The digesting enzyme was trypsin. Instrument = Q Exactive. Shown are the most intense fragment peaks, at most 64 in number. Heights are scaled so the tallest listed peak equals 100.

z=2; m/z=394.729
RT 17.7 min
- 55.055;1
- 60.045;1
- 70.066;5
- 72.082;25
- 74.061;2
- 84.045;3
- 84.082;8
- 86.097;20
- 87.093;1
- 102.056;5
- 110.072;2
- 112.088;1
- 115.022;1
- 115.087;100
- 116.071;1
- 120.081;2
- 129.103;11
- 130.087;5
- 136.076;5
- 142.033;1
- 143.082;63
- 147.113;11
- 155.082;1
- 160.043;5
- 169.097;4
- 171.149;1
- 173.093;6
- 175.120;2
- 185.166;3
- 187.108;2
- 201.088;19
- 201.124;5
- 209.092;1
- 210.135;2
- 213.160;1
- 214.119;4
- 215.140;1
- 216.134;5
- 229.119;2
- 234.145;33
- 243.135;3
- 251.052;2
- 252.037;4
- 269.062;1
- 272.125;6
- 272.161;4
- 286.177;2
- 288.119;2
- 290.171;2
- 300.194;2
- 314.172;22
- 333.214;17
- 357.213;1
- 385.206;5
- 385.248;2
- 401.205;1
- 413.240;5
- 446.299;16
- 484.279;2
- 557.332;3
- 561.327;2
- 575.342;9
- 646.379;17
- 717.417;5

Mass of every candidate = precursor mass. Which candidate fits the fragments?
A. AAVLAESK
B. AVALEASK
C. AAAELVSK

C = AAAELVSK. b and y ions matched to peaks: 5 for A, 4 for B and 9 for C.

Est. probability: 99%
Labelled peaks: 115.087 = a2+ | 143.082 = b2+ | 234.145 = y2+ | 72.082 = immonium V | 314.172 = int AEL | 86.097 = immonium L/I | 201.088 = int AE | 646.379 = y6+ | 333.214 = y3+ | 446.299 = y4+ | 129.103 = y1-H2O+ | 147.113 = y1+ | 575.342 = y5+ | 84.082 = immonium K-NH3 | 272.125 = int AAE | 173.093 = int AE-CO | 130.087 = y1-NH3+ | 102.056 = immonium E | 413.240 = int AELV | 216.134 = y2-H2O+ | 717.417 = y7+ | 169.097 = int VS-H2O | 214.119 = b3+ | 185.166 = int LV-CO | 243.135 = int EL | 84.045 = immonium E-H2O | 557.332 = y5-H2O+ | 187.108 = int VS | 300.194 = int LVS | 215.140 = y4-NH3++ | 60.045 = immonium S | 213.160 = int LV